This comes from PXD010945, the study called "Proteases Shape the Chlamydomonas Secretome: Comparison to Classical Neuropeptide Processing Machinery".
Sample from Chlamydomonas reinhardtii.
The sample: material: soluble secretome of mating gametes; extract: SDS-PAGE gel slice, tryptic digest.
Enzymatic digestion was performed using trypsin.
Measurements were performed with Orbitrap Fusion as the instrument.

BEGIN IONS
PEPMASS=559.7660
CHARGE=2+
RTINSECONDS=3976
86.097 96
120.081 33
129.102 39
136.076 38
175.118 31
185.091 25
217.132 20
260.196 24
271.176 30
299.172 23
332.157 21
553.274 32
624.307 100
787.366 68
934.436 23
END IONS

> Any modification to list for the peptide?
Modifications to report: none.

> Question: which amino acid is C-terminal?
R, arginine.

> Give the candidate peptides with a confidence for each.
SPFYAYASGR
Confidence in the match: very strong

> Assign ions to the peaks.
mz,ion
624.307,y6
787.366,y7
136.076,Y immonium
120.081,F immonium
553.274,y5
175.118,y1
185.091,b2
934.436,y8
332.157,b3

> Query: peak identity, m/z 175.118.
The peak at m/z 175.118 is assigned to y1, which represents the last residue (R), charge 1+.

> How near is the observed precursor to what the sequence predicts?
Using the theoretical m/z of 559.7669, one obtains an error of -1.6 ppm.